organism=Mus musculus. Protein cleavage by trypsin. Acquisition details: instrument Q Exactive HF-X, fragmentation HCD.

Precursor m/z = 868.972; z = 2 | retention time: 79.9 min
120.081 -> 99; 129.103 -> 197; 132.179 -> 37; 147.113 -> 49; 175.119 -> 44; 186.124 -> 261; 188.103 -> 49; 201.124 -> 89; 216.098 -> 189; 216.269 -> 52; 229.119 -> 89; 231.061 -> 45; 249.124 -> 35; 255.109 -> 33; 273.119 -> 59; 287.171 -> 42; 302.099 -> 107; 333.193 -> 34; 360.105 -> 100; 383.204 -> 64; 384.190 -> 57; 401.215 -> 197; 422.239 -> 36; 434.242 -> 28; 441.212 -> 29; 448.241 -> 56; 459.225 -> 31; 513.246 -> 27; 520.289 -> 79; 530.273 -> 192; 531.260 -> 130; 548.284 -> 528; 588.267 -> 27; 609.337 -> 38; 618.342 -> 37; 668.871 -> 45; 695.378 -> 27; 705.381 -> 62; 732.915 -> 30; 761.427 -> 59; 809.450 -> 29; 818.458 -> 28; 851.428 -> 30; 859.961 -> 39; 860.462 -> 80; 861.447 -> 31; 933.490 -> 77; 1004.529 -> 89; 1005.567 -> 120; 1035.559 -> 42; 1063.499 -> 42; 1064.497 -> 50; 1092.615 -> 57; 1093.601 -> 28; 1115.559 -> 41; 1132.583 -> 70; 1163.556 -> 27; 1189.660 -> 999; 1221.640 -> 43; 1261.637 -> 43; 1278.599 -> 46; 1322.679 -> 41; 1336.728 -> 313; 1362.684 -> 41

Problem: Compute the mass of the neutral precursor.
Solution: Neutral mass = 2 × (m/z − 1.00728) = 1735.929 Da.

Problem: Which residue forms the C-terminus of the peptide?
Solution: Residue: arginine (R).

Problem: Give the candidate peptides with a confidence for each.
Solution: NTGKFPSPVTVYASIR - very strong, 99%

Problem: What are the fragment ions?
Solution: 175.119 (y1), 609.337 (y5), 809.450 (y7), 1005.567 (y9), 1092.615 (y10), 1189.660 (y11), 1336.728 (y12), 668.871 (y12++), 732.915 (y13++), 761.427 (y14++), 216.098 (b2), 273.119 (b3), 401.215 (b4), 548.284 (b5), 255.109 (b3-H2O), 383.204 (b4-H2O), 384.190 (b4-NH3), 530.273 (b5-H2O), 531.260 (b5-NH3), 188.103 (a2), 520.289 (a5), 859.961 (prec-H2O++), 860.462 (prec-NH3++), 186.124 (GK internal), 201.124 (VT internal), 287.171 (TGK internal), 333.193 (GKF internal), 434.242 (TGKF internal), 120.081 (Imm-F)

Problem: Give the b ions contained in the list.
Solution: b2, b3, b4 and b5.

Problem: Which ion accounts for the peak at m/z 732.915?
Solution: The ion y13++ gives the peak at m/z 732.915; it corresponds to the last 13 residues (KFPSPVTVYASIR), charge 2+.